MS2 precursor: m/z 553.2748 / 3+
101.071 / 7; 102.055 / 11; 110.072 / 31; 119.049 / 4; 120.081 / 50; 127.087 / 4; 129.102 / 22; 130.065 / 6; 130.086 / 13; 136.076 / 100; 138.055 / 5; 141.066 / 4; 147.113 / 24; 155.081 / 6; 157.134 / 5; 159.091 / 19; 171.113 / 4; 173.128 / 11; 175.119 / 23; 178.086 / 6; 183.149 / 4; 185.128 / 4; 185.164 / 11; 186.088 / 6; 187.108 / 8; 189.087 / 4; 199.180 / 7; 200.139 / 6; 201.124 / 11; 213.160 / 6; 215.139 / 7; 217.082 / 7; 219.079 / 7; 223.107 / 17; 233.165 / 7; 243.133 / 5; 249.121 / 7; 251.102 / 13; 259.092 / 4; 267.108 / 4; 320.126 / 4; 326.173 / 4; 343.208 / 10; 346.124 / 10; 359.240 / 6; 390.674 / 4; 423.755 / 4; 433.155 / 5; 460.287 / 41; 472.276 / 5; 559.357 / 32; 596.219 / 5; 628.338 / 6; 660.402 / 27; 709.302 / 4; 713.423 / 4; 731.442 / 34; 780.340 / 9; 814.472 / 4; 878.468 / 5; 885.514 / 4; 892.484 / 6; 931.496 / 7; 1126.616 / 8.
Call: YSSEEIAM[+15.9949]ATVTALR, 99%
Chemical formula: C70H116N18O26S
Bond coverage: 10 of 14
Protein match: Fructose-bisphosphate aldolase C-B (aldocb, Q8JH70)
Order not fixed by the main ion series: Y1-S2, S3-E5, A13-L14
Marked peaks:
* 102.055 = imm(E)
* 136.076 = imm(Y)
* 157.134 = int. IA-28
* 173.128 = int. TV-28
* 175.119 = y1
* 185.128 = int. IA
* 189.087 = int. SE-28
* 201.124 = int. TV
* 215.139 = int. EI-28
* 217.082 = int. SE
* 219.079 = int. AM[+15.9949]
* 223.107 = a2
* 243.133 = int. EI
* 251.102 = b2
* 259.092 = int. EE
* 320.126 = b3-18
* 346.124 = int. SEE
* 359.240 = y3
* 433.155 = int. SSEE
* 460.287 = y4
* 559.357 = y5
* 596.219 = b5
* 660.402 = y6
* 709.302 = b6
* 713.423 = y7-18
* 731.442 = y7
* 780.340 = b7
* 814.472 = y8-64
* 878.468 = y8
* 885.514 = y9-64
* 931.496 = y9-18

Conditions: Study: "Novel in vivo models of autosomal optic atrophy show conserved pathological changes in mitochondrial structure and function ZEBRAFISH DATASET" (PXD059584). The sample is from Danio rerio. The study tests how loss of Opa1, the gene behind autosomal optic atrophy, affects mitochondrial proteins in vivo, using zebrafish opa1 crispant larvae. Heads of opa1 crispant and buffer-injected control larvae at about 123 hours post fertilisation were compared by label-free proteomics. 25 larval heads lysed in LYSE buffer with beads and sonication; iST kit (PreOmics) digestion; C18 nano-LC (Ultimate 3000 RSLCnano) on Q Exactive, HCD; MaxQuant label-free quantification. The sample: material: larval heads. Protease: trypsin. The data come from Q Exactive. Fragment peaks have been charge-reduced to 1+ wherever their charge could be determined.